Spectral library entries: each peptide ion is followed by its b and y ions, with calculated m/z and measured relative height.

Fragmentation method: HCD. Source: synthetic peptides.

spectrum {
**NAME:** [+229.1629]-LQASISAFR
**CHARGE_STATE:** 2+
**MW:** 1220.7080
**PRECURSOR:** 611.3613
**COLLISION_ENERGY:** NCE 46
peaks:
	175.119; 1000 y(1)
	322.187; 120 y(2)
	343.254; 590 b(1)
	393.224; 110 y(3)
	471.313; 720 b(2)
	480.257; 160 y(4)
	542.350; 610 b(3)
	593.341; 70 y(5)
	629.382; 800 b(4)
	680.373; 70 y(6)
	742.466; 170 b(5)
	751.410; 90 y(7)
	829.498; 160 b(6)
	879.468; 110 y(8)
	900.535; 20 b(7)
}

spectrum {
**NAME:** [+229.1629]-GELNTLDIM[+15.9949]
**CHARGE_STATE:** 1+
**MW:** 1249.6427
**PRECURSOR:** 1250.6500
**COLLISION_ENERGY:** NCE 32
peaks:
	166.053; 10 y(1)
	287.192; 20 b(1)
	416.234; 160 b(2)
	529.318; 130 b(3)
	643.361; 220 b(4)
	744.409; 260 b(5)
	857.493; 190 b(6)
	972.520; 1000 b(7)
	1085.604; 210 b(8)
}

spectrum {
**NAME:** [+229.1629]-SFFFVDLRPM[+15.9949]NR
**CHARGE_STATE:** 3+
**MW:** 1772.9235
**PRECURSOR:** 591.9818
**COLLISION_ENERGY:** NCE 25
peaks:
	175.119; 20 y(1)
	401.721; 1000 y(6)++
	464.271; 10 b(2)
	533.250; 30 y(4)
	611.339; 30 b(3)
	621.348; 30 b(8)++
	758.407; 40 b(4)
	800.413; 10 b(11)++
	857.476; 20 b(5)
	972.503; 490 b(6)
}

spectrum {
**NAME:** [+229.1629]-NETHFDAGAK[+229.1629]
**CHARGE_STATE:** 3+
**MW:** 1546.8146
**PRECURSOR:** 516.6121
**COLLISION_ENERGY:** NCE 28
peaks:
	356.185; 733 b(4)++
	376.276; 200 y(1)
	429.719; 267 b(5)++
	447.313; 133 y(2)
	473.256; 200 b(2)
	487.232; 1000 b(6)++
	504.334; 600 y(3)
	522.751; 400 b(7)++
	538.290; 133 y(8)++
	551.262; 200 b(8)++
	574.303; 267 b(3)
	575.371; 467 y(4)
	586.780; 67 b(9)++
	690.398; 600 y(5)
	711.362; 267 b(4)
	837.467; 267 y(6)
}

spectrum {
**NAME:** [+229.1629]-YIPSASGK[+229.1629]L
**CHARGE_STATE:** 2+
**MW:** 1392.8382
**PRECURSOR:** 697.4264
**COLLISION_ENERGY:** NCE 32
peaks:
	393.234; 710 b(1)
	444.771; 40 y(7)++
	489.360; 20 y(2)
	501.313; 50 y(8)++
	506.318; 950 b(2)
	546.381; 50 y(3)
	631.879; 130 b(8)++
	633.413; 90 y(4)
	690.402; 30 b(4)
	704.450; 50 y(5)
	761.440; 30 b(5)
	791.482; 40 y(6)
	848.472; 20 b(6)
	888.535; 1000 y(7)
	1001.619; 140 y(8)
}

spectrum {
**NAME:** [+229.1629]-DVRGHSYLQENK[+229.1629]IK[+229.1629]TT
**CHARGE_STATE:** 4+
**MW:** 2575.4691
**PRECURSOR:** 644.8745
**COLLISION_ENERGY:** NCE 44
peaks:
	120.066; 40 y(1)
	300.687; 190 b(3)++
	329.198; 50 b(4)++
	345.197; 1000 b(1)
	397.727; 100 b(5)++
	441.243; 190 b(6)++
	444.266; 140 b(2)
	522.775; 280 b(7)++
	524.860; 50 y(5)++
	578.371; 410 y(3)
	579.317; 140 b(8)++
	581.882; 40 y(6)++
	600.367; 110 b(3)
	629.348; 140 b(12)+++
	643.346; 210 b(9)++
	646.403; 40 y(7)++
	657.388; 40 b(4)
	691.455; 140 y(4)
	707.867; 90 b(10)++
	710.432; 70 y(8)++
	744.767; 60 y(15)+++
	764.889; 130 b(11)++
	766.974; 40 y(9)++
	794.447; 30 b(5)
	881.479; 50 b(6)
	892.022; 50 y(11)++
	1044.542; 40 b(7)
	1528.771; 40 b(11)
}

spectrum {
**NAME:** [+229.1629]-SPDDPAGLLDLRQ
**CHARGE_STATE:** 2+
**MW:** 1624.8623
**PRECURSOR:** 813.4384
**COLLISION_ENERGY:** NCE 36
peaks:
	147.076; 50 y(1)
	303.178; 40 y(2)
	317.202; 400 b(1)
	416.262; 950 y(3)
	529.282; 280 b(3)
	531.289; 40 y(4)
	549.301; 20 y(10)++
	644.309; 1000 b(4)
	740.404; 80 b(12)++
	741.362; 10 b(5)
	757.457; 20 y(6)
	812.399; 50 b(6)
	814.478; 40 y(7)
	869.420; 100 b(7)
	885.515; 20 y(8)
	982.568; 940 y(9)
	1095.588; 30 b(9)
	1097.595; 90 y(10)
	1210.615; 180 b(10)
	1212.622; 10 y(11)
	1309.675; 120 y(12)
}

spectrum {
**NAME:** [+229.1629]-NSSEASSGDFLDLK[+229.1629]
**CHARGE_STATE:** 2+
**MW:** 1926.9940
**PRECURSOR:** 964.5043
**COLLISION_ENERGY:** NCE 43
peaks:
	344.213; 500 b(1)
	376.276; 720 y(1)
	431.245; 310 b(2)
	489.360; 1000 y(2)
	518.277; 250 b(3)
	604.387; 190 y(3)
	647.320; 620 b(4)
	717.471; 80 y(4)
	718.357; 260 b(5)
	805.389; 170 b(6)
	864.539; 110 y(5)
	892.421; 90 b(7)
	949.442; 30 b(8)
	1064.469; 380 b(9)
	1123.620; 40 y(8)
	1211.538; 50 b(10)
	1281.689; 50 y(10)
	1439.649; 50 b(12)
}

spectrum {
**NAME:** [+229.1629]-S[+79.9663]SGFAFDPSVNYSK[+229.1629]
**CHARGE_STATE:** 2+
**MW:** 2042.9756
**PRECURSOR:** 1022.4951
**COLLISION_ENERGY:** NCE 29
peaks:
	376.276; 90 y(1)
	397.169; 90 b(1)
	463.308; 90 y(2)
	484.201; 10 b(2)
	541.222; 30 b(3)
	626.371; 60 y(3)
	688.290; 70 b(4)
	740.414; 100 y(4)
	759.328; 70 b(5)
	839.482; 30 y(5)
	906.396; 70 b(6)
	926.514; 10 y(6)
	1021.423; 530 b(7)
	1023.567; 1000 y(7)
	1138.594; 80 y(8)
	1285.663; 60 y(9)
	1356.700; 50 y(10)
	1503.768; 10 y(11)
	1560.790; 20 y(12)
	1647.822; 30 y(13)
}

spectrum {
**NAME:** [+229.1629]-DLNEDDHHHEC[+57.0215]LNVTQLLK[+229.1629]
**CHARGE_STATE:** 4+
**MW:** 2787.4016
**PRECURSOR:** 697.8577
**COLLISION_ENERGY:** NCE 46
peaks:
	345.197; 300 b(1)
	376.276; 1000 y(1)
	458.281; 170 b(2)
	489.360; 920 y(2)
	534.743; 110 b(7)++
	544.562; 100 b(11)+++
	572.324; 160 b(3)
	602.444; 360 y(3)
	603.273; 140 b(8)++
	671.802; 100 b(9)++
	701.367; 110 b(4)
	730.502; 90 y(4)
	736.324; 180 b(10)++
	816.394; 240 b(5)
	831.550; 50 y(5)
	931.421; 560 b(6)
	1068.479; 270 b(7)
}

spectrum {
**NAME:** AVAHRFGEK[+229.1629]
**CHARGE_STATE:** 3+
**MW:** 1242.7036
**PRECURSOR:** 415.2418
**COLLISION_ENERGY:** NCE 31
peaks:
	171.113; 100 b(2)
	376.276; 70 y(1)
	433.258; 110 y(5)++
	501.788; 270 y(6)++
	505.318; 30 y(2)
	537.306; 1000 y(7)++
	562.340; 30 y(3)
	586.841; 90 y(8)++
	709.408; 60 y(4)
}

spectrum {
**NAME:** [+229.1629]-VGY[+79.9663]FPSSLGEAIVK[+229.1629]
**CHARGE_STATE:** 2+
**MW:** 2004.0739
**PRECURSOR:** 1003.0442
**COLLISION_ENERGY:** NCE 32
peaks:
	329.239; 600 b(1)
	376.276; 1000 y(1)
	386.260; 190 b(2)
	475.344; 550 y(2)
	588.428; 250 y(3)
	615.369; 20 y(10)++
	629.290; 410 b(3)
	659.465; 330 y(4)
	688.903; 20 y(11)++
	776.358; 590 b(4)
	788.508; 60 y(5)
	845.529; 360 y(6)
	873.411; 20 b(5)
	958.613; 130 y(7)
	960.443; 70 b(6)
	1045.646; 140 y(8)
	1047.475; 40 b(7)
	1132.677; 50 y(9)
	1160.559; 70 b(8)
	1217.581; 40 b(9)
	1229.730; 510 y(10)
	1346.623; 150 b(10)
	1376.799; 150 y(11)
	1417.660; 110 b(11)
	1530.744; 150 b(12)
	1619.828; 30 y(12)
	1629.813; 140 b(13)
	1676.850; 150 y(13)
}

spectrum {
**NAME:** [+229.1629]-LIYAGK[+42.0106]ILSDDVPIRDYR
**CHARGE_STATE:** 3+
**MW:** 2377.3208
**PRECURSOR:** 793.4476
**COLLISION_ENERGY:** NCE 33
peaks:
	175.119; 70 y(1)
	338.182; 1000 y(2)
	343.254; 110 b(1)
	410.227; 60 y(6)++
	456.338; 70 b(2)
	459.287; 60 b(6)++
	459.761; 290 y(7)++
	515.829; 20 b(7)++
	517.275; 150 y(8)++
	619.402; 40 b(3)
	690.439; 30 b(4)
	819.447; 30 y(6)
	880.471; 20 y(15)++
	917.566; 90 b(6)
	962.002; 40 y(16)++
	963.567; 20 b(15)++
	1018.544; 70 y(17)++
	1021.080; 730 b(16)++
	1030.650; 50 b(7)
	1102.612; 20 b(17)++
	1345.793; 50 b(10)
	1460.820; 80 b(11)
	1461.770; 50 y(12)
}